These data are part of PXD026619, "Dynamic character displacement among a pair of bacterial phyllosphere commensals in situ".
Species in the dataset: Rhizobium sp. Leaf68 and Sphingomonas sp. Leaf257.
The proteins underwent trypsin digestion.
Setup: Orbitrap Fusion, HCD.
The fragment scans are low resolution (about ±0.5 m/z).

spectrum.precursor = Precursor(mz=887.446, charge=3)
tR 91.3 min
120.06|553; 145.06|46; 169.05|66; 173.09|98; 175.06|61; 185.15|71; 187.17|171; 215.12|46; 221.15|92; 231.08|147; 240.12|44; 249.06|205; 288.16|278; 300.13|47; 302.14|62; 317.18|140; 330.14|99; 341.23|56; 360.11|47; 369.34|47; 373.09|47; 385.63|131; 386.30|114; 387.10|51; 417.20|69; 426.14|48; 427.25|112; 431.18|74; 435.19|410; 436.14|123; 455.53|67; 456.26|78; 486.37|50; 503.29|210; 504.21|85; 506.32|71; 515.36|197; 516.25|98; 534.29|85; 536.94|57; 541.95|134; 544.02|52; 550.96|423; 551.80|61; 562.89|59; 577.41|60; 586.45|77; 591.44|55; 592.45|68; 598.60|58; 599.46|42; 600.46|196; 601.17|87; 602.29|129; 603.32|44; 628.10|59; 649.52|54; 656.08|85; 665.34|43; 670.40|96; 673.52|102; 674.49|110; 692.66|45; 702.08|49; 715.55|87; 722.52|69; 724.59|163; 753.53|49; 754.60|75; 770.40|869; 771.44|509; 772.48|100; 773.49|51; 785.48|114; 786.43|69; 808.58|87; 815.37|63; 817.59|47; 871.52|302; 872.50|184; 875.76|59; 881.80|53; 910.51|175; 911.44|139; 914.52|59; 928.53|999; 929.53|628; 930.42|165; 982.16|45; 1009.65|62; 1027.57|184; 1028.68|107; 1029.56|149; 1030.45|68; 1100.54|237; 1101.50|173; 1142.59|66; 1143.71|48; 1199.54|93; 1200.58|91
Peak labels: y1 175.06, y3 317.18, y4 503.29, y5 602.29, y6 673.52, y7 770.40, y8 871.52, y9 928.53, y10 1027.57, y11 1142.59, b2 215.12, b3 330.14, b4 486.37, b6 670.40, b7 785.48, b8 914.52, b9 1029.56, b9++ 515.36, b10 1100.54, b10++ 550.96, b11 1199.54, b11++ 600.46, b13++ 724.59, b15++ 817.59, y9-H2O 910.51, y10-H2O 1009.65, b13-H2O++ 715.55, b15-H2O++ 808.58, a2 187.17, a3 302.14, immonium F 120.06, y4 M+1 504.21, y5 M+1 603.32, y7 M+1 771.44, b7 M+1 786.43, y8 M+1 872.50, y9 M+1 929.53, y10 M+1 1028.68, b9 M+1 1030.45, b10 M+1 1101.50, y11 M+1 1143.71
Shortlist: {"TIDRLADEDAVFTADVGTPAVWAAR": "99%"}
Mods: none | Elemental formula: C117H182N32O39 | Share of listed intensity explained: 62% | From protein: Pyruvate dehydrogenase [ubiquinone] (poxB, A0A147J6H4) | Location: 367-391 | Residues whose order the peaks leave open: T1-I2, L5-A6, F12-T13